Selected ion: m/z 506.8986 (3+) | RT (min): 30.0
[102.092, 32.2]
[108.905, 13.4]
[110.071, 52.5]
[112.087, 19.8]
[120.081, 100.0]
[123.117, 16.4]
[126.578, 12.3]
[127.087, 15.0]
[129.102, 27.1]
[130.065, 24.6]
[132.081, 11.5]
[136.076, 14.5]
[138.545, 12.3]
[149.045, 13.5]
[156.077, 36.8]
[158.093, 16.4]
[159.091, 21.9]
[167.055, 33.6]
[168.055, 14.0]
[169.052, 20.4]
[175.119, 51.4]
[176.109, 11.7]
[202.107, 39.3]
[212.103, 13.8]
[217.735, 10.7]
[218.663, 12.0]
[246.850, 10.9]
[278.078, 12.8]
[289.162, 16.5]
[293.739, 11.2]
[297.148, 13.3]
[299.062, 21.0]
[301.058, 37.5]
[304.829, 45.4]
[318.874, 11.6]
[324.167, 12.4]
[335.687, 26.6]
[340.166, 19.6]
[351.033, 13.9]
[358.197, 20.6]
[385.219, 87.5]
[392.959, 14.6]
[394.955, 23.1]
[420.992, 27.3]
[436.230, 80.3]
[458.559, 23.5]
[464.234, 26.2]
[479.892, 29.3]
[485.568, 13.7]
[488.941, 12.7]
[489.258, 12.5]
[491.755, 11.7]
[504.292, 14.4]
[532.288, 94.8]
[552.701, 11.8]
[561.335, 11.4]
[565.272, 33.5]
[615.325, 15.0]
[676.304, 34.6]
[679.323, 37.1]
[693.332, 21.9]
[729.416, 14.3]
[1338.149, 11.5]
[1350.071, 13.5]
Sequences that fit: {"RLDFM(ox)M(ox)QEFNR": "99%"}
Theoretical neutral mass: 1517.6755 Da; Precursor error: -1.0 ppm; Cleavages seen: 8 of 10; Protein match: Endoribonuclease YicC (yicC, P23839); Organism: Escherichia coli; Precursor neutral mass: 1517.674 Da; Order not shown by the fragments: R1-D3
Peak labels:
[102.092, 32.2] = ?
[108.905, 13.4] = ?
[110.071, 52.5] = ?
[112.087, 19.8] = imm(R-17)
[120.081, 100.0] = imm(F)
[123.117, 16.4] = ?
[126.578, 12.3] = ?
[127.087, 15.0] = b2-17^2
[129.102, 27.1] = ?
[130.065, 24.6] = ?
[132.081, 11.5] = ?
[136.076, 14.5] = ?
[138.545, 12.3] = ?
[149.045, 13.5] = ?
[156.077, 36.8] = ?
[158.093, 16.4] = y1-17
[159.091, 21.9] = ?
[167.055, 33.6] = ?
[168.055, 14.0] = ?
[169.052, 20.4] = ?
[175.119, 51.4] = y1
[176.109, 11.7] = ?
[202.107, 39.3] = ?
[212.103, 13.8] = ?
[217.735, 10.7] = ?
[218.663, 12.0] = ?
[246.850, 10.9] = ?
[278.078, 12.8] = ?
[289.162, 16.5] = y2
[293.739, 11.2] = ?
[297.148, 13.3] = ?
[299.062, 21.0] = ?
[301.058, 37.5] = ?
[304.829, 45.4] = ?
[318.874, 11.6] = ?
[324.167, 12.4] = ?
[335.687, 26.6] = ?
[340.166, 19.6] = b5^2
[351.033, 13.9] = ?
[358.197, 20.6] = ?
[385.219, 87.5] = b3
[392.959, 14.6] = ?
[394.955, 23.1] = ?
[420.992, 27.3] = ?
[436.230, 80.3] = y3
[458.559, 23.5] = ?
[464.234, 26.2] = ?
[479.892, 29.3] = ?
[485.568, 13.7] = p-64^3
[488.941, 12.7] = ?
[489.258, 12.5] = ?
[491.755, 11.7] = ?
[504.292, 14.4] = a4
[532.288, 94.8] = b4
[552.701, 11.8] = ?
[561.335, 11.4] = ?
[565.272, 33.5] = y4
[615.325, 15.0] = b5-64
[676.304, 34.6] = y5-17
[679.323, 37.1] = b5
[693.332, 21.9] = y5
[729.416, 14.3] = ?
[1338.149, 11.5] = ?
[1350.071, 13.5] = ?

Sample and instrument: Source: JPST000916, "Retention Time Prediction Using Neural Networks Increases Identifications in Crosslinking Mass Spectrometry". The sample is from Escherichia coli. The sample: strain: K-12 BW25113; material: cell lysate (soluble high molecular weight proteome); treatment: crosslinked with disuccinimidyl suberate; extract: SEC fractions pooled, SCX and hSAX fractionation; fraction: SCX 18, hSAX 10. The protein sample was treated with trypsin for digestion. Which instrument? Q Exactive.